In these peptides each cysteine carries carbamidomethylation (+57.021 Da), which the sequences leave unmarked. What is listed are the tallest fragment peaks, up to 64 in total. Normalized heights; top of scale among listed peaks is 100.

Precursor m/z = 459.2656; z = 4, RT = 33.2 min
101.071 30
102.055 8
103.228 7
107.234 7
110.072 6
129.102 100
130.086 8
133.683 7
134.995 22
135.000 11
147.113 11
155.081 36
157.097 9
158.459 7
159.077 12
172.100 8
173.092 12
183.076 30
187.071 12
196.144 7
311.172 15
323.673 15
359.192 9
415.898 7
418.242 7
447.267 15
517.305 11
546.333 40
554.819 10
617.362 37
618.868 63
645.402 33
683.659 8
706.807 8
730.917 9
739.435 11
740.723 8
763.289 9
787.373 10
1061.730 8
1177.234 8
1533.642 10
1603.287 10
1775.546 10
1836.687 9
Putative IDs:
1) EAGVQIAGRHAVVVGRSK (90%)
Modifications: none | Molecular formula: C78H136N28O23 | Protein: C-1-tetrahydrofolate synthase, cytoplasmic (Mthfd1, Q922D8) | Position in protein: 158-175 | Measured neutral mass: 1833.033 Da
Assignments:
immonium Q	101.071
a1	102.055
immonium H	110.072
y1-H2O	129.102
y1-NH3	130.086
y1	147.113
a2	173.092
b2-H2O	183.076
y4	447.267
y5	546.333
y12²⁺	618.868
y6	645.402
y14-NH3²⁺	730.917
y14²⁺	739.435

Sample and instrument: Sample organism: Mus musculus. Epithelial cells were lysed in boiling SDS buffer, digested with LysC by FASP and fractionated by SAX into pH fractions. Mucus samples were prepared by FASP with guanidinium chloride. Analysis was by nanoLC-MS/MS on a Q Exactive. Fragmentation used: HCD.